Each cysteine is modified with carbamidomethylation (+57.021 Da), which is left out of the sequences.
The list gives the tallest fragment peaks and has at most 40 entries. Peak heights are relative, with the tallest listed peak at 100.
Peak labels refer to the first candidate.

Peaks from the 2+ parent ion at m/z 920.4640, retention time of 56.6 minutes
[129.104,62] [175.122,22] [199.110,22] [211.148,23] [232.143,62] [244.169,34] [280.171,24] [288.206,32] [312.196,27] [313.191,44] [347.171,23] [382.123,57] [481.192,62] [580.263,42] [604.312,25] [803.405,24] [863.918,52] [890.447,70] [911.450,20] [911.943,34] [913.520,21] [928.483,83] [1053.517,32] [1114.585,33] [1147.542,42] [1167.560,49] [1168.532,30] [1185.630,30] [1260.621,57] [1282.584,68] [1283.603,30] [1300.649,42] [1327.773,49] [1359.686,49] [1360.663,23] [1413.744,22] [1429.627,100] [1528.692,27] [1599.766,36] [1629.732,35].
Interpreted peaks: 175.122 = y1, 199.110 = int(PT), 211.148 = b2, 232.143 = y2, 312.196 = b3, 347.171 = y3, 604.312 = y6, 803.405 = y8, 863.918 = y16^2, 890.447 = y9, 911.450 = parent-18^2, 911.943 = parent-17^2, 1053.517 = y10, 1167.560 = y11, 1282.584 = y12, 1429.627 = y13
Suggested sequence: IPTVFDNYSAQSAVDGR [firm, 99%]
Theoretical neutral mass: 1838.8799 Da; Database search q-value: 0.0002; Source protein: Rho-related GTP-binding protein RhoG (RHOG, P84095); Protein positions: 33-49; Protein's organism: Homo sapiens; Measured neutral mass: 1838.913 Da; Specificity: one end was not made by the enzyme

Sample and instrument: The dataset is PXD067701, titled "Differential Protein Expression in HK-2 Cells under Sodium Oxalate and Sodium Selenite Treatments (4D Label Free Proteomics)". The biological material was derived from Homo sapiens. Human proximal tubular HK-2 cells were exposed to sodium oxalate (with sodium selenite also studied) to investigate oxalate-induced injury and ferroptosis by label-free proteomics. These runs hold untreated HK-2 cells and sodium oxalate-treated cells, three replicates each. Recorded for this sample: strain: HK-2; material: cells; treatment: sodium oxalate. The protease used was trypsin. The peptide ions were fragmented by HCD; the mass spectrometer was Q Exactive.